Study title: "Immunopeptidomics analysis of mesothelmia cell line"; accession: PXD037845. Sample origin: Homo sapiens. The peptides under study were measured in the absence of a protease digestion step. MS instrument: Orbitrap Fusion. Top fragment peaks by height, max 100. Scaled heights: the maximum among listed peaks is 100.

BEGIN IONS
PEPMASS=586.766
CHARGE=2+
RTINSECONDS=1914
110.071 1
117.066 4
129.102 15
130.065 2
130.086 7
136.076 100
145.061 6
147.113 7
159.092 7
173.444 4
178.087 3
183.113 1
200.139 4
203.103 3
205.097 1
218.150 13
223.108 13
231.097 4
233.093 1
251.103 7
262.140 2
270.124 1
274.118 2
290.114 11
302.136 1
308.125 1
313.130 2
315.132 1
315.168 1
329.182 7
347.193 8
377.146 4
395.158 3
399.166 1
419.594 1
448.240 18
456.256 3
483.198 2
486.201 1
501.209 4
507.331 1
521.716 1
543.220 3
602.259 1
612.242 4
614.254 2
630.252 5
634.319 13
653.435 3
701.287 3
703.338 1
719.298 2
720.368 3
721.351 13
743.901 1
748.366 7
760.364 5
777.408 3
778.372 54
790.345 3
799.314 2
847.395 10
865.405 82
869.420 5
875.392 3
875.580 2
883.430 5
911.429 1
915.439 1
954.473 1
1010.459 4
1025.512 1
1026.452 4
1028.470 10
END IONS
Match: GSYSGSWTEAK
Estimated confidence: almost certain, 99%
Modifications: none
Chemical formula: C51H73N13O19
Theoretical neutral mass: 1171.5146 Da
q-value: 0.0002
From protein: Nipped-B-like protein (NIPBL, Q6KC79)
Observed mass: 1171.517 Da
Explained peaks: y1 (147.11), y2 (218.15), y3 (347.19), y4 (448.24), y5 (634.32), y6 (721.35), y7 (778.37), y8 (865.41), y9 (1028.47), b2 (145.06), b3 (308.13), b4 (395.16), y1-18 (129.10), y1-17 (130.09), y2-18 (200.14), y3-18 (329.18), y6-18 (703.34), y7-18 (760.36), y8-18 (847.40), y9-18 (1010.46), b3-18 (290.11), b4-18 (377.15), a2 (117.07), int. TE-28 (203.10), int. SY-28 (223.11), int. TE (231.10), int. SY-18 (233.09), int. SY (251.10), int. SW (274.12), int. TEA (302.14), Y immonium (136.08), W immonium (159.09)